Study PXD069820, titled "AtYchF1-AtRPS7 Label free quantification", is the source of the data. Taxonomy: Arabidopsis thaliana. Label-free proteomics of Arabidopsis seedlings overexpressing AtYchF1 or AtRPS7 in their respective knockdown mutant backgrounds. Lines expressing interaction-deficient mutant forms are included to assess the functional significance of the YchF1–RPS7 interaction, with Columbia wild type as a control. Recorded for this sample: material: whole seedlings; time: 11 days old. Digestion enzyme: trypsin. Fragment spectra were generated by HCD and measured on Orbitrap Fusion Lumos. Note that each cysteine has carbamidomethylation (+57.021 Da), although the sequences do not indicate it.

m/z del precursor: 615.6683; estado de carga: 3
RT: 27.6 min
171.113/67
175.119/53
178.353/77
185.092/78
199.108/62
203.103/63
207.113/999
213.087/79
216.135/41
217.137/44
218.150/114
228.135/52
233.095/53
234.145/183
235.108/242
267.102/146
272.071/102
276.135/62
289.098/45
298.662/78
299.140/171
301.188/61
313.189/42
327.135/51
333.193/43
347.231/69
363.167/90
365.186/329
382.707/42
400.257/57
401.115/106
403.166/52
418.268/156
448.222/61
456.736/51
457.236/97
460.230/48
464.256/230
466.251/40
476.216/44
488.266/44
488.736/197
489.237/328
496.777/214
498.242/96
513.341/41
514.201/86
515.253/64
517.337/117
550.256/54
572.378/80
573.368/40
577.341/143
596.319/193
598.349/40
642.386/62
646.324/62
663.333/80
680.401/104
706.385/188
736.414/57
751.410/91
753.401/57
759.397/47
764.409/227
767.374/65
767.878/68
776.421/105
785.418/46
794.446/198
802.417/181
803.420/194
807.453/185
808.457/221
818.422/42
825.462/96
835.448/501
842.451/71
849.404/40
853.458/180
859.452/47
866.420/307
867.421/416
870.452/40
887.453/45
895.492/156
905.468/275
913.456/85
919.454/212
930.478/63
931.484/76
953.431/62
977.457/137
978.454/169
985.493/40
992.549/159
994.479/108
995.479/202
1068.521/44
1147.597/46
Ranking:
* ETLNRPAAPTNYVAISK (99%)
Modifications: none
Calculated monoisotopic mass: 1843.9792 Da
Precursor mass error: +2.1 ppm
Matched intensity: 27%
Backbone bonds with an ion: 9 of 16
Observed mass: 1843.983 Da
Fragment matches: 234.145 -> y_2 +SK; 347.231 -> y_3 +I; 418.268 -> y_4 +A; 517.337 -> y_5 +V; 680.401 -> y_6 +Y; 794.446 -> y_7 +N; 895.492 -> y_8 +T; 992.549 -> y_9 +P; 496.777 -> y_9(2+); 751.410 -> y_14(2+); 853.458 -> b_8; 216.135 -> y_2-18; 400.257 -> y_4-18; 488.266 -> y_9-17(2+); 213.087 -> b_2-18; 596.319 -> b_5-18; 298.662 -> b_5-18(2+); 764.409 -> b_7-18; 382.707 -> b_7-18(2+); 835.448 -> b_8-18; 1147.597 -> b_11-18; 203.103 -> a_2; 825.462 -> a_8; 448.222 -> int. NYVA; 476.216 -> int. PTNY; 646.324 -> int. PTNYVA
Probably co-isolated: SFQCELVM[+15.9949]AK/2 at m/z 614.79, with 218.150 -> y_2; 235.108 -> b_2; 363.167 -> b_3; 365.186 -> y_3; 464.256 -> y_4; 577.341 -> y_5; 706.385 -> y_6; 866.420 -> y_7; 994.479 -> y_8